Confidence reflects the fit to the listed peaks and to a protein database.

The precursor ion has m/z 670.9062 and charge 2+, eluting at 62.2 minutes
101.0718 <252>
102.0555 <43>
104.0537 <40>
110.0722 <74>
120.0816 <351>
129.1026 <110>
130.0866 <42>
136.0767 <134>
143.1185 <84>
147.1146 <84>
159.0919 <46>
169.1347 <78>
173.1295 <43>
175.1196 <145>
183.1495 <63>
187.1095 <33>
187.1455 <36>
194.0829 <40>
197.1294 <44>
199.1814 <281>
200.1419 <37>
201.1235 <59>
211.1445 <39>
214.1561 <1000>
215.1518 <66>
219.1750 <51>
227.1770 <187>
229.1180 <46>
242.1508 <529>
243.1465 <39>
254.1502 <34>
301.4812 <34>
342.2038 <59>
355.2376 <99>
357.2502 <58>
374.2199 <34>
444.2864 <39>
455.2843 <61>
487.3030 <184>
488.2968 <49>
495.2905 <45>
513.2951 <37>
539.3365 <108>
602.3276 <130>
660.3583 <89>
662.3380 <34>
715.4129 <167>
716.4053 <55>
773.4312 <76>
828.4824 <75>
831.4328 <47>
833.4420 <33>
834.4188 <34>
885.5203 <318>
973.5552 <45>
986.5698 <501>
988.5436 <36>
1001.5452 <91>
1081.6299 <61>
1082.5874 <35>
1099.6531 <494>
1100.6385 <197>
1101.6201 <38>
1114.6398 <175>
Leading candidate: [+57.0215]-ALLTGLLDLQAR
How sure: more likely than not, 65%
Measured neutral mass: 1339.798 Da
Peak identities:
a1: 101.07
y1: 175.12
LL-CO internal: 199.18
LD-CO internal: 201.12
a2: 214.16
LL internal: 227.18
LD internal: 229.12
b2: 242.15
LLD internal: 342.20
b3: 355.24
y3: 374.22
y4: 487.30
b5-H2O: 495.29
y5: 602.33
y6: 715.41
y8: 885.52
y9: 986.57
y10-H2O: 1081.63
y10: 1099.65

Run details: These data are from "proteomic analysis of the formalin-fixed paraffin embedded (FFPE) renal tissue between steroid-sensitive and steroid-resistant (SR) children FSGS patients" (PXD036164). Sample from Homo sapiens. The protease here was trypsin. The spectra come from Q Exactive HF, and fragmentation was by HCD.